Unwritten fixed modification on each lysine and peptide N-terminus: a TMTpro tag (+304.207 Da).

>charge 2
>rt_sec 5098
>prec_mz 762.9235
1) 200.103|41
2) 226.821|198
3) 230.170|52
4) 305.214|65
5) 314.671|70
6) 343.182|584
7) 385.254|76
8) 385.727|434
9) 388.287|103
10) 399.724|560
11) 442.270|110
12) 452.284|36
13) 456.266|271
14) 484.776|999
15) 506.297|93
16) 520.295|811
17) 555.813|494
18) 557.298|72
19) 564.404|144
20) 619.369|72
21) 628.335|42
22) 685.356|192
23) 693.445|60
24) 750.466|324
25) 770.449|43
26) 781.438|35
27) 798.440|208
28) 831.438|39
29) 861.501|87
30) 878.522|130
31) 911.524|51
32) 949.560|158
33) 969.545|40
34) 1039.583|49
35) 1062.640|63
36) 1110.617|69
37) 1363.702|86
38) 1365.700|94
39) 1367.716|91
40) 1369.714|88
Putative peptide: FIESVMEPLR (90%)
Modifications: only the fixed ones | Elemental formula: C63[13C]7H114N14[15N]2O19S | Mass error: -1.2 ppm | Share of listed intensity explained: 3% | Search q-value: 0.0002 | Neutral mass: 1523.832 Da | Order not shown by the fragments: I2-E3, V5-E7, P8-R10
What each peak is: [(385.254, "y3"), (831.438, "y7"), (452.284, "b1"), (781.438, "b4"), (305.214, "cleaved tag")]
Looks chimeric with: HDAGLLGAALLAQGEKL (3+, m/z 762.45): b2 557.298, y2 564.404, b3 628.335, b4 685.356, y3 693.445, y4 750.466, b5 798.440, y5 878.522, b6 911.524, y6 949.560, b8 1039.583, b9 1110.617

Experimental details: Proteolysis was carried out with trypsin. Acquisition instrument: Orbitrap Fusion Lumos.